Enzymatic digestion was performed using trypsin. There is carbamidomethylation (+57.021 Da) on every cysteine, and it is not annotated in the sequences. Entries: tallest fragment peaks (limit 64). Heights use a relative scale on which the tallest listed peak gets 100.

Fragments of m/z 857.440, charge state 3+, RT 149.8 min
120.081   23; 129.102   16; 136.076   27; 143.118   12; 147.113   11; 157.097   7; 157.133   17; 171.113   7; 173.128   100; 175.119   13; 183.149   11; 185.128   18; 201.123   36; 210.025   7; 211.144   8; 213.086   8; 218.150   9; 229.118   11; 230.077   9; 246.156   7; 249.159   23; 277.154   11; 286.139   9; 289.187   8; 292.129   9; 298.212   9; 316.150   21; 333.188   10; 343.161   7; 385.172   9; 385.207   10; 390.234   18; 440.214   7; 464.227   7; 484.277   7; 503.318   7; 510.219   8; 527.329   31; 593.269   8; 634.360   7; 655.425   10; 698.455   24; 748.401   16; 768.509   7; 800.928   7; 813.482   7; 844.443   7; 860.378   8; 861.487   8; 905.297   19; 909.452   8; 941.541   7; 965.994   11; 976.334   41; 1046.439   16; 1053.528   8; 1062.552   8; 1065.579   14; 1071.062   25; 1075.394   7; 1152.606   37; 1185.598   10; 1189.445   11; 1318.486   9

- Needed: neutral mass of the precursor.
  Result 2569.298 Da; calc: (m/z − 1.00728) × 3.

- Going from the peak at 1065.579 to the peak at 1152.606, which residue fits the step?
  The step is 87.027; serine (S) has residue mass 87.032 and matches it.

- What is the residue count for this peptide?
  24 residues.

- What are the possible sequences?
  SIDNPILSNHNNVSGFLNMLTAAK
Confidence: 0.99

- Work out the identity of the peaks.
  {"a2": 173.128, "y11": 1152.606, "b2": 201.123, "y20²⁺": 1071.062, "immonium F": 120.081, "b3": 316.150, "y4": 390.234, "y7": 748.401, "y1-H2O": 129.102, "y10": 1065.579, "int PI-CO": 183.149, "y18²⁺": 965.994, "int ID": 229.118, "y1": 147.113, "y22²⁺": 1185.598, "y2": 218.150, "int SGF": 292.129, "int DN": 230.077, "int PI": 211.144, "y8": 861.487, "y3": 289.187, "b5-NH3": 510.219, "y17²⁺": 909.452, "y20-NH3²⁺": 1062.552, "y5": 503.318, "y6": 634.360, "int IDNP": 440.214, "int IDN": 343.161}

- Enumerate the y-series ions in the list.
  y1, y2, y3, y4, y5, y6, y7, y8, y10, y11, y17, y18, y20 and y22.